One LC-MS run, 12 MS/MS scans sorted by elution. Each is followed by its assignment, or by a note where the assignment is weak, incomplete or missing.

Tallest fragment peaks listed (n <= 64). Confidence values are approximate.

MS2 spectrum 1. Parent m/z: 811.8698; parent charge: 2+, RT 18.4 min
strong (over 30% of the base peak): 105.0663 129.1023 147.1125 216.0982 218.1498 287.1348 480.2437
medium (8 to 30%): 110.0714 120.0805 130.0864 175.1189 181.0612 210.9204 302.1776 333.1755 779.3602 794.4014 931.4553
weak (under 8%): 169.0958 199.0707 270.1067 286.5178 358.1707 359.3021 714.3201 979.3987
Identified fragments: y1 +K 147.1125; y2 +A 218.1498; y3 +D 333.1755; y4 +F 480.2437; y7 +NTV 794.4014; y8 +H 931.4553; b2 +SQ 216.0982; b3 +A 287.1348; b4 +A 358.1707; y1-H2O 129.1023; y1-NH3 130.0864; b2-NH3 199.0707; b3-NH3 270.1067; parent-CH4SO++ 779.3602; imm. H 110.0714; imm. F 120.0805
Interpretation: SQAAM[Oxidation]N[Deamidated]AHNTVFDAK isolated at M+1
Conf.: high
Competing matches: SQAAM[Oxidation]NAHNTVFDAK isolated at M+2 (very low)
Deamidation and a 13C precursor both add about 1 Da.
Formula: C67H104N20O25S
Share of listed intensity explained: 81%
Protein: Protein heat shock protein Hsp70 (HSP70A, B7FQ84)
Protein positions: 58-72

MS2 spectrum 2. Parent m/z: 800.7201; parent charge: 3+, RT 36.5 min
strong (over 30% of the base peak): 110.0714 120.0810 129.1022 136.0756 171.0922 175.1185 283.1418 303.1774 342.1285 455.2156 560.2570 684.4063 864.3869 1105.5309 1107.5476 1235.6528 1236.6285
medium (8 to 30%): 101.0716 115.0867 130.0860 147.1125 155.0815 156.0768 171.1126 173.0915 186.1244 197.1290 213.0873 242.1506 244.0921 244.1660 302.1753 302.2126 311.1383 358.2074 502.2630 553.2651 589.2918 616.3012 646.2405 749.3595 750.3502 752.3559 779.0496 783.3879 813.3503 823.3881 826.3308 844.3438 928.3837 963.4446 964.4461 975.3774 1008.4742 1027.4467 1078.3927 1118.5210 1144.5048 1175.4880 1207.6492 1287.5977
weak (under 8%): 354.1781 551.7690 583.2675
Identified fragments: y1 +R 175.1185; y7 813.3503; y8 +D 928.3837; y9 +V 1027.4467; b12 1235.6528; y7-CH4SO 749.3595; y8-CH4SO 864.3869; y9-CH4SO 963.4446; a2 173.0915; parent-CH4SO+++ 779.0496; imm. Q 101.0716; imm. H 110.0714; imm. F 120.0810; y9-CH4SO 13C 964.4461
Interpretation: EADGSLRPLPAQHVDTGM[Oxidation]GFER isolated at M+1
Conf.: low

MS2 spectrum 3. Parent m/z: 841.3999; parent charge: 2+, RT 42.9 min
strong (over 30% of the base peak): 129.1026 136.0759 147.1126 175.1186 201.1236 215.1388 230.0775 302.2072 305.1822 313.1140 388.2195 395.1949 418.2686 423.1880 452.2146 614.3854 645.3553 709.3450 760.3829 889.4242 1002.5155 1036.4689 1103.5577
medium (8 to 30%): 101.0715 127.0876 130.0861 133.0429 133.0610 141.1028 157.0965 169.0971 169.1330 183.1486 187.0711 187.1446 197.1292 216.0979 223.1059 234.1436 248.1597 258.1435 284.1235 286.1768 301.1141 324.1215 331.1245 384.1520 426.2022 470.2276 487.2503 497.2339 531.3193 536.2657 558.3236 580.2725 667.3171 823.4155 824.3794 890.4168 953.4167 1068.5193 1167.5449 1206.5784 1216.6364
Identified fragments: y1 +K 147.1126; y2 +T 248.1597; y3 +M[Oxidation] 395.1949; y4 +G 452.2146; y7 +SGI 709.3450; y8 +D 824.3794; y9 +E 953.4167; y11 +TI 1167.5449; b2 +AN[Deamidated] 187.0711; b3 +N 301.1141; y1-H2O 129.1026; y1-NH3 130.0861; y4-CH4SO 388.2195; y6-CH4SO 558.3236; y7-CH4SO 645.3553; y8-CH4SO 760.3829; y9-CH4SO 889.4242; y11-CH4SO 1103.5577; y12-CH4SO 1216.6364; b4-H2O 384.1520; b5-H2O 497.2339; int(SGI) 258.1435; int(N[Deamidated]NT-H2O) 313.1140; int(N[Deamidated]NT) 331.1245
Interpretation: AN[Deamidated]NTLTIEDSGIGM[Oxidation]TK
Conf.: high
Formula: C68H116N18O29S
Error: -1.4 ppm
Share of listed intensity explained: 46%
Protein: Heat shock protein 90 (Q5DK78)
Protein positions: 50-65

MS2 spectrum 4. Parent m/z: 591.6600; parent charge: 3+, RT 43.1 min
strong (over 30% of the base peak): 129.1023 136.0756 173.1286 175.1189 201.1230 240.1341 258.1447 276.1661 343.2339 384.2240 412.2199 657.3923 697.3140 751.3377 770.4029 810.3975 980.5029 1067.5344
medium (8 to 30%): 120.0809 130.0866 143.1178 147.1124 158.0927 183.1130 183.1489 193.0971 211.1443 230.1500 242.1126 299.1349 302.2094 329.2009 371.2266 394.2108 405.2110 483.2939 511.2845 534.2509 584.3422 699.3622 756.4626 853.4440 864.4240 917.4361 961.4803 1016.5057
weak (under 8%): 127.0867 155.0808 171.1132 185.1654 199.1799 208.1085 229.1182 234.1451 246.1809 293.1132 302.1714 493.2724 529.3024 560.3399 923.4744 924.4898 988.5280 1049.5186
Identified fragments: y1 +K 147.1124; y2 +V 246.1809; y6 560.3399; y7 +P 657.3923; y7++ 329.2009; y8 +V 756.4626; b6 584.3422; b7 +D 699.3622; b8 +A 770.4029; b9 +M[Oxidation] 917.4361; b10 +V 1016.5057; y1-H2O 129.1023; y1-NH3 130.0866; y10-NH3++ 493.2724; b2-NH3 211.1443; b9-CH4SO 853.4440; int(SGL-H2O) 240.1341; int(PGS) 242.1126; int(SGL) 258.1447; int(PGSG) 299.1349; int(PGSGL) 412.2199; int(PGSGLV) 511.2845
Interpretation: KVAEGVDAM[Oxidation]VVPGSGLVK isolated at M+1
Conf.: very high
Formula: C77H134N20O25S
Share of listed intensity explained: 38%
Protein: 3-isopropylmalate dehydratase (PTTT1_LOCUS3400, A0A8J9RZE3)
Protein positions: 50-67

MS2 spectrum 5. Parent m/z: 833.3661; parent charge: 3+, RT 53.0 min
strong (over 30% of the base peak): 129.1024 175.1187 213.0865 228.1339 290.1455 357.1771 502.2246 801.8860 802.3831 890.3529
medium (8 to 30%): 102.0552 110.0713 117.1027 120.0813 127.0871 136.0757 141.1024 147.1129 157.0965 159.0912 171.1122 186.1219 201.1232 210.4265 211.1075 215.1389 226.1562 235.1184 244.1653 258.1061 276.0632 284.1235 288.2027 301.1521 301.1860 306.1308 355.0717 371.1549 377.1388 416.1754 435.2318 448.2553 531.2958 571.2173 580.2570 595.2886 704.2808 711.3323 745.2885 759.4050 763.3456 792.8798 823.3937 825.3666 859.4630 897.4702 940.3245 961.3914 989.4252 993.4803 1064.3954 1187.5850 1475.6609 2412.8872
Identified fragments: y1 +R 175.1187; y2 +D 290.1455; y4 +PD 502.2246; y6 +SD 704.2808; y7 +W 890.3529; y8 +V 989.4252; b2 +VQ 228.1339; b3 +E 357.1771; b2-NH3 211.1075; int(EGP) 284.1235; imm. E 102.0552; imm. H 110.0713; imm. W 159.0912
Interpretation: VQEVPHEGPM[Oxidation]C[Carbamidomethyl]DLVWSDPDDR isolated at M+1
Conf.: high
Formula: C105H157N29O38S2
Share of listed intensity explained: 34%
Protein: Serine/threonine-protein phosphatase (PTTT1_LOCUS25775, A0A8J9TDW4)
Protein positions: 152-172

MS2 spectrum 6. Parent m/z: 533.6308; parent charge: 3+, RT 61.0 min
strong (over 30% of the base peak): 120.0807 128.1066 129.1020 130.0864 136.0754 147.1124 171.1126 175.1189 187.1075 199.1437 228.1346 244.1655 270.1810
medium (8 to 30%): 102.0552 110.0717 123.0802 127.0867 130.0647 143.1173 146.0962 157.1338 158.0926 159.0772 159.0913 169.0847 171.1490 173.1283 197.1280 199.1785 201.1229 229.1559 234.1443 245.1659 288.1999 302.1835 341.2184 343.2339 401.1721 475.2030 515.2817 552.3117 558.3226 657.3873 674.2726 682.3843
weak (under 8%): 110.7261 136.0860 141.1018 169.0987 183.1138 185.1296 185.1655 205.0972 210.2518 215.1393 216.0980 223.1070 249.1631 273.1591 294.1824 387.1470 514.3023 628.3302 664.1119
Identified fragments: y1 +K 147.1124; y3 +PV 343.2339; y5 +TN 558.3226; y6 +V 657.3873; b2 +VQ 228.1346; b3 +I 341.2184; y1-H2O 129.1020; y1-NH3 130.0864; y2-NH3 229.1559
Interpretation: VQIVGDDLTVTNPVK isolated at M+1
Conf.: high
Formula: C70H120N18O24
Share of listed intensity explained: 23%

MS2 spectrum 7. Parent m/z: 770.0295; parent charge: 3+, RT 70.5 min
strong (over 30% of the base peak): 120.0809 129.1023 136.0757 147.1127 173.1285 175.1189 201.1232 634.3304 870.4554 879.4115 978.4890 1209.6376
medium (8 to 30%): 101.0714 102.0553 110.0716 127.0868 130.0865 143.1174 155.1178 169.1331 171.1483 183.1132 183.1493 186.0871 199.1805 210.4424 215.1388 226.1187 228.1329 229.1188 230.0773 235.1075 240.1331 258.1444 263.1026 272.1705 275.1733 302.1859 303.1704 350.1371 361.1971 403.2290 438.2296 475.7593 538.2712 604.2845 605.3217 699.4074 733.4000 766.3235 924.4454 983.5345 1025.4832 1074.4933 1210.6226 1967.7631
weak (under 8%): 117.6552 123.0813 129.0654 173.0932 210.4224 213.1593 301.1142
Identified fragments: y1 +R 175.1189; y2 +P 272.1705; y5 +AQY 634.3304; y6 +V 733.4000; y7 +H 870.4554; y8 +I 983.5345; y10 +PE 1209.6376; y10++ 605.3217; b2 +SL 201.1232; b2-H2O 183.1132; a2 173.1285; int(GA) 129.0654; int(GGA) 186.0871; int(LD) 229.1188; int(GDG) 230.0773; int(AY) 235.1075; int(DF) 263.1026; int(DGGA) 301.1142; imm. Q 101.0714; imm. E 102.0553; imm. H 110.0716; imm. F 120.0809; imm. Y 136.0757
Interpretation: SLDDFGDGGAYPEIHVAQYPR isolated at M+1
Conf.: high
Formula: C103H147N27O34
Share of listed intensity explained: 55%
Protein: SKI-interacting protein SKIP SNW domain-containing protein (PHATRDRAFT_26061, B7FTX4)
Protein positions: 82-102

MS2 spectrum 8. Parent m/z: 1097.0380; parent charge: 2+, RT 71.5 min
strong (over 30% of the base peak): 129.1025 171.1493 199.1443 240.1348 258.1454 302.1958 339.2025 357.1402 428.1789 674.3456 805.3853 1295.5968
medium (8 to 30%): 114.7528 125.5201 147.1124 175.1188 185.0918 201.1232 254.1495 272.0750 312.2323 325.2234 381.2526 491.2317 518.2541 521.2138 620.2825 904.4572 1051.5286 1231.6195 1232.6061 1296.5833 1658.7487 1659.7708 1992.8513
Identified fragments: y1 +K 147.1124; y4 +NQE 518.2541; y6 +GV 674.3456; y7 +M 805.3853; y8 +V 904.4572; y9 +F 1051.5286; y11 +PM[Oxidation] 1295.5968; b2 +VV 199.1443; b3 +I 312.2323; y1-H2O 129.1025; y2-H2O 258.1454; y11-CH4SO 1231.6195; b4-H2O 381.2526; a2 171.1493; int(PS) 185.0918; int(IS) 201.1232; int(PSGD) 357.1402; int(PSGDA) 428.1789; int(PM[Oxidation]FV) 491.2317
Interpretation: VVISAPSGDAPM[Oxidation]FVMGVNQEK isolated at M+1
Conf.: high
Formula: C95H154N24O31S2
Share of listed intensity explained: 65%

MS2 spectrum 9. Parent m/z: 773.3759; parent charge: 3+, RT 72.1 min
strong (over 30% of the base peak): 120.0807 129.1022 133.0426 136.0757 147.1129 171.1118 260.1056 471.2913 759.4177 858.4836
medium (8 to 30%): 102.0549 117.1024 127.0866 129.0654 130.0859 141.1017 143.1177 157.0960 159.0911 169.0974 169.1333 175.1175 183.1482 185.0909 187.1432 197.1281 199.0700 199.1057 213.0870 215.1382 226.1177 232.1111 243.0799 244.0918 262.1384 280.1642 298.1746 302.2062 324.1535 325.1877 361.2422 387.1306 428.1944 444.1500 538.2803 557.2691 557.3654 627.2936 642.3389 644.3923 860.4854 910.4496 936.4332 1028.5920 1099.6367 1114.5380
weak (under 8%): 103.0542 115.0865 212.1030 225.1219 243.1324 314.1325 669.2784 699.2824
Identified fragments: y1 +K 147.1129; y3 +TI 361.2422; y5 +PV 557.3654; y6 +S 644.3923; y7 +D 759.4177; y8 +V 858.4836; y10 +GL 1028.5920; y11 +A 1099.6367; b2 +VC[Carbamidomethyl] 260.1056; b4 +PA 428.1944; y1-H2O 129.1022; y1-NH3 130.0859; y18-NH3++ 936.4332; a2 232.1111; int(PVT-H2O) 280.1642; int(PVT) 298.1746; int(PC[Carbamidomethyl]E) 387.1306; int(PC[Carbamidomethyl]EG) 444.1500; imm. E 102.0549; imm. C(cam) 133.0426
Interpretation: VC[Carbamidomethyl]PAPC[Carbamidomethyl]EGSC[Carbamidomethyl]VAGLVDSPVTIK isolated at M+2
Conf.: high
Formula: C97H162N26O33S3
Share of listed intensity explained: 43%
Protein: Synthase of glutamate synthase (GltD, B7FZB0)
Protein positions: 169-190

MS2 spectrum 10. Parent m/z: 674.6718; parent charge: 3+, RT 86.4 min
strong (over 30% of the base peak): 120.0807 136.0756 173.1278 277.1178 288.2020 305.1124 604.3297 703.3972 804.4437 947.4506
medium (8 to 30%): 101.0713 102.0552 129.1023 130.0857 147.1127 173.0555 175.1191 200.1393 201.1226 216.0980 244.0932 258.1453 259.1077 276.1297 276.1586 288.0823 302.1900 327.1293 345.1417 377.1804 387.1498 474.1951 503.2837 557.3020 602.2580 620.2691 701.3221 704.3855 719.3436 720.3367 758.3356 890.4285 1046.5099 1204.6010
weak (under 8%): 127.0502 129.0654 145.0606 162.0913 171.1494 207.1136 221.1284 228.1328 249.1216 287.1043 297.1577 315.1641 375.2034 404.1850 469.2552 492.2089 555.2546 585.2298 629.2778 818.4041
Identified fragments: y1 +K 147.1127; y2 +E 276.1586; y4 +NI 503.2837; y5 +T 604.3297; y6 +V 703.3972; y7 +T 804.4437; y11 1204.6010; b2 +N[Deamidated]G 173.0555; b3 +A 244.0932; b4 +T 345.1417; b5 +F 492.2089; b6 +Q 620.2691; b7 +V 719.3436; b8 +V 818.4041; y1-H2O 129.1023; y1-NH3 130.0857; y2-H2O 258.1453; b4-H2O 327.1293; b5-H2O 474.1951; b6-H2O 602.2580; b7-H2O 701.3221; a2 145.0606; a3 216.0980; int(GA) 129.0654; int(TV-CO) 173.1278; int(QV-CO) 200.1393; int(TV) 201.1226; int(TF-CO) 221.1284; int(QV) 228.1328; int(TF) 249.1216; int(GDD) 288.0823; int(VTN-H2O) 297.1577; int(VTN) 315.1641; int(FQV) 375.2034; int(TFQ) 377.1804; int(VGDD) 387.1498; imm. Q 101.0713; imm. E 102.0552; imm. F 120.0807
Interpretation: N[Deamidated]GATFQVVGDDLTVTNIEK
Conf.: very high
Formula: C87H140N22O33
Error: -0.9 ppm
Share of listed intensity explained: 57%
Protein: phosphopyruvate hydratase (Q5WQL9)
Protein positions: 294-312

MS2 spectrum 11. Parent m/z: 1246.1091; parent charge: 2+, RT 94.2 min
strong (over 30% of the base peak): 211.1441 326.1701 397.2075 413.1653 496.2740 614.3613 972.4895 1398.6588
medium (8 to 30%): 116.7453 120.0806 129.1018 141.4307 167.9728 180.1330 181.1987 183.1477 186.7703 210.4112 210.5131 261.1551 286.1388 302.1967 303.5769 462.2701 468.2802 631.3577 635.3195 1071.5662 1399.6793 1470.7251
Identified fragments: y2 +NK 261.1551; y8 972.4895; y9 +V 1071.5662; y12 +PDD 1398.6588; y1-H2O 129.1018; y5-NH3 614.3613; int(DAV) 286.1388; int(PLD) 326.1701; int(PLDA) 397.2075; int(PLDAV) 496.2740; imm. F 120.0806
Interpretation: VYPLDAVFDAPDDVPDEIKENK isolated at M+2
Conf.: low

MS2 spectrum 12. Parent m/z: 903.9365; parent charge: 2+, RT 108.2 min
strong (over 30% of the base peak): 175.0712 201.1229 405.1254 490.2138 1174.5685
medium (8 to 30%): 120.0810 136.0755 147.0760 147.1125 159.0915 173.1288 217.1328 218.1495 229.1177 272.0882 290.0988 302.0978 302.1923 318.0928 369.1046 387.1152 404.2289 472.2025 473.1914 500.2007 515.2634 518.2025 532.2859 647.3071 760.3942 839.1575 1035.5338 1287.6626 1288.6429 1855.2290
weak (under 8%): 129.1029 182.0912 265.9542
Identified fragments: y1 +K 147.1125; y2 +A 218.1495; y3 +W 404.2289; y4 +Q 532.2859; y5 +D 647.3071; y6 +L 760.3942; y10 1174.5685; y11 +L 1287.6626; b2 +SS 175.0712; b3 +D 290.0988; b4 +D 405.1254; b5 +I 518.2025; y1-H2O 129.1029; y2-NH3 201.1229; y4-NH3 515.2634; b3-H2O 272.0882; b4-H2O 387.1152; b5-H2O 500.2007; a2 147.0760; a5 490.2138; int(DI) 229.1177; int(GED) 302.0978; int(SDD) 318.0928; imm. W 159.0915
Interpretation: SSDDILGEDLLDQWAK isolated at M+2
Conf.: very high
Formula: C78H121N19O30
Share of listed intensity explained: 78%
Protein: cytochrome-b5 reductase (PTTT1_LOCUS42549, A0A8J9TCR6)
Protein positions: 184-199

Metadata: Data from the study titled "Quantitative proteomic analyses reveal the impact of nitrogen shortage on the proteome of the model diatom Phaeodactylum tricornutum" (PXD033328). Origin (species): Phaeodactylum tricornutum. Conditions of this sample: strain: Pt1 CCMP2561; material: cells; time: 7 days. The protein sample was treated with trypsin for digestion. The mass spectrometer used was Q Exactive HF, with HCD as the fragmentation method.